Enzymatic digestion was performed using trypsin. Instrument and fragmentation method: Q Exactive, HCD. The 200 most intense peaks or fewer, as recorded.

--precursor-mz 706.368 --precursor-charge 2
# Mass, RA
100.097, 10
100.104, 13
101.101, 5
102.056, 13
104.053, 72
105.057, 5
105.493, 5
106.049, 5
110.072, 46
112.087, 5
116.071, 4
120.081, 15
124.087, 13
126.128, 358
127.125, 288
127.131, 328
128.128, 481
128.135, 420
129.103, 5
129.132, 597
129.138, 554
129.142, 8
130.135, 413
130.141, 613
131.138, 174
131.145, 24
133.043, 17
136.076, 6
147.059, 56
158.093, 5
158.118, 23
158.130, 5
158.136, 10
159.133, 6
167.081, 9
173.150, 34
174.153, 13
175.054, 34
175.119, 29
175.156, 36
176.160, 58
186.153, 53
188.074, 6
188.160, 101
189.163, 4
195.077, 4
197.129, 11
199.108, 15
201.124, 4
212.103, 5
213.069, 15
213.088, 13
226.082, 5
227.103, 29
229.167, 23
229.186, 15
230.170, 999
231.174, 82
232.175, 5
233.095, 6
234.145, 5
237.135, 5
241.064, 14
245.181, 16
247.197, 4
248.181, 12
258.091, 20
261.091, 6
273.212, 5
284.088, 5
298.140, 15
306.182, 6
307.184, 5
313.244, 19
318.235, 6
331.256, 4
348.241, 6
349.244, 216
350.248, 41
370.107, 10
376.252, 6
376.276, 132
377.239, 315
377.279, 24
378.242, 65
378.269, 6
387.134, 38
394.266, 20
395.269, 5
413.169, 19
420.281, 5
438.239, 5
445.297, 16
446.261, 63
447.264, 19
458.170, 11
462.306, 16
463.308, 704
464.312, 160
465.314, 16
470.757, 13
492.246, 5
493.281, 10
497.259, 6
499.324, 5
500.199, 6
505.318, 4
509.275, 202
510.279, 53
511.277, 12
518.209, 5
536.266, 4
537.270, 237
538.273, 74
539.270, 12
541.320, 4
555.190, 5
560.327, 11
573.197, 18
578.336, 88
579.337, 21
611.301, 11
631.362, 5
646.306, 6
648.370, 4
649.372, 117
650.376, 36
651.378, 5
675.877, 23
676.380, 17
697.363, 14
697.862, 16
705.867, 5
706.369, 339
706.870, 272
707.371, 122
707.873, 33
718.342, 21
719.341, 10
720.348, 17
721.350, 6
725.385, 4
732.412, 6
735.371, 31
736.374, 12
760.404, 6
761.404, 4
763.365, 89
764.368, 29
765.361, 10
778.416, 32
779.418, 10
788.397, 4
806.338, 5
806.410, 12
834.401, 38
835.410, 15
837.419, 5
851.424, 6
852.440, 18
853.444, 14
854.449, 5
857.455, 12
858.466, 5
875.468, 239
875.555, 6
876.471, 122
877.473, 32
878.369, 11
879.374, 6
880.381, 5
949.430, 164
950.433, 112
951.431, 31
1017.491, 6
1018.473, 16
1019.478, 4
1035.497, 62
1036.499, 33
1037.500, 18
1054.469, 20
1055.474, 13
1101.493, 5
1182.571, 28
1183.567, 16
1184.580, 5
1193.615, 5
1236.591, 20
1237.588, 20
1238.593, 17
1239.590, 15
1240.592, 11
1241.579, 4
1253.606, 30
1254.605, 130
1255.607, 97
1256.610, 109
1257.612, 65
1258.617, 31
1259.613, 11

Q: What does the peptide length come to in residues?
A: 8 residues long.

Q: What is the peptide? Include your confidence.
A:
1. (tmt)-FC(cam)PEADSK(tmt) - 99%

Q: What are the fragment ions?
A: 102.056 imm(E), 120.081 imm(F), 126.128 tag reporter, 127.125 tag reporter, 127.131 tag reporter, 128.128 tag reporter, 128.135 tag reporter, 129.132 tag reporter, 129.138 tag reporter, 129.142 tag reporter, 130.135 tag reporter, 130.141 tag reporter, 131.138 tag reporter, 131.145 tag reporter, 133.043 imm(C(cam)), 199.108 int PE-28, 227.103 int PE, 230.170 tag ion, 231.174 tag ion 13C, 232.175 tag ion 13C2, 258.091 int C(cam)P, 298.140 int PEA, 349.244 a1, 350.248 a1 13C, 376.276 y1, 377.239 b1, 377.279 y1 13C, 378.242 b1 13C, 387.134 int C(cam)PE, 413.169 int PEAD, 438.239 y6^2, 445.297 y2-18, 458.170 int C(cam)PEA, 463.308 y2, 464.312 y2 13C, 465.314 y2 13C2, 500.199 int PEADS, 509.275 a2, 510.279 a2 13C, 537.270 b2, 538.273 b2 13C, 560.327 y3-18, 578.336 y3, 579.337 y3 13C, 631.362 y4-18, 649.372 y4, 650.376 y4 13C, 651.378 y4 13C2, 697.363 parent-18^2, 697.862 parent-17^2, 706.369 parent^2, 706.870 parent^2 13C, 707.371 parent^2 13C2, 707.873 parent^2 13C3, 735.371 a4, 736.374 a4 13C, 760.404 y5-18, 761.404 y5-18 13C, 763.365 b4, 764.368 b4 13C, 778.416 y5, 779.418 y5 13C, 806.410 a5, 834.401 b5, 835.410 b5 13C, 857.455 y6-18, 858.466 y6-18 13C, 875.468 y6, 876.471 y6 13C, 877.473 y6 13C2, 949.430 b6, 950.433 b6 13C, 951.431 b6 13C2, 1017.491 y7-18, 1018.473 y7-17, 1019.478 y7-17 13C, 1035.497 y7, 1036.499 y7 13C, 1037.500 y7 13C2

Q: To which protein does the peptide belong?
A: Golgi apparatus protein 1 (Glg1, Q61543), residues 887 to 894.

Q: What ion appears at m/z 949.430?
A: Ion b6 is the peak at m/z 949.430: the first 6 residues (FCPEAD), charge 1+.

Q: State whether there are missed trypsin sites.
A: No site was missed.